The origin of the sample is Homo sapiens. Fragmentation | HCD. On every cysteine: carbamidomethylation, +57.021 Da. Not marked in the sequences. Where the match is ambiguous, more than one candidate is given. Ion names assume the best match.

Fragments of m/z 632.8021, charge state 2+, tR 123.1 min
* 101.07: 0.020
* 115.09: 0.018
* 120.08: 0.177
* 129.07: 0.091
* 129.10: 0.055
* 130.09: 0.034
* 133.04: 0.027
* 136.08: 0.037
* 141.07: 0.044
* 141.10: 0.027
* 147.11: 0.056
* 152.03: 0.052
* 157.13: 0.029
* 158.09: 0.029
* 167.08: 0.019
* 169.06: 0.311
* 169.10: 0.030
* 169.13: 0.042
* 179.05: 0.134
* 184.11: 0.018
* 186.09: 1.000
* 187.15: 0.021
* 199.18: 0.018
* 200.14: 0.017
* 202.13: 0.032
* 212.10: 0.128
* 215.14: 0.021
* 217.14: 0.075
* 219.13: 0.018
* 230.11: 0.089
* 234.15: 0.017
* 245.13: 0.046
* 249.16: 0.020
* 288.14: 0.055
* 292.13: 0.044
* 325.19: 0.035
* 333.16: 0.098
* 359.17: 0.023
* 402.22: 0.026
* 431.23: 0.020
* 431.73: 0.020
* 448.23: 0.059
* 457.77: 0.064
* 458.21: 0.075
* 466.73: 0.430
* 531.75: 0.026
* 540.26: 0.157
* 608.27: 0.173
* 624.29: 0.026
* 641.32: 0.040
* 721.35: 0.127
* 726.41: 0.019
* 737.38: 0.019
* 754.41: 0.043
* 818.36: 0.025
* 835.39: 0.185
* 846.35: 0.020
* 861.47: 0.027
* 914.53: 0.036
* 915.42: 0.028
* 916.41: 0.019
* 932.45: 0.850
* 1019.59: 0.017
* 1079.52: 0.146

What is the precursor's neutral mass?
First m/z − 1.00728, then × 2: 1263.590 Da.

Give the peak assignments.
y(1) +C = 179.05; y(2) +L = 292.13; y(3) +R = 448.23; y(4) +C = 608.27; y(5) +L = 721.35; y(6) +N = 835.39; y(7) +P = 932.45; y(7)^2 = 466.73; y(8) +F = 1079.52; y(8)^2 = 540.26; b(2) +GQ = 186.09; b(3) +F = 333.16; y(6)-NH3 = 818.36; y(7)-NH3 = 915.42; y(7)-NH3^2 = 458.21; y(8)-NH3^2 = 531.75; b(2)-NH3 = 169.06; a(2) = 158.09; precursor-NH3^2 = 624.29; internal-PN-CO = 184.11; internal-PN = 212.10; internal-FP-CO = 217.14; internal-FP = 245.13; internal-PNL = 325.19; internal-FPN = 359.17; internal-PNLCR = 641.32; internal-PNLCRL = 754.41; Imm-Q = 101.07; Imm-F = 120.08; Imm-C(cam) = 133.04

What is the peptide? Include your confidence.
  GQFPNLCRLC - 0.99

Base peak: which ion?
It is b(2) at m/z 186.09: the first 2 residues (GQ), charge 1+.

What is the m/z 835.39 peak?
The ion at m/z 835.39 is y(6), corresponding to the last 6 residues (NLCRLC), charge 1+.

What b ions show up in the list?
b2 and b3.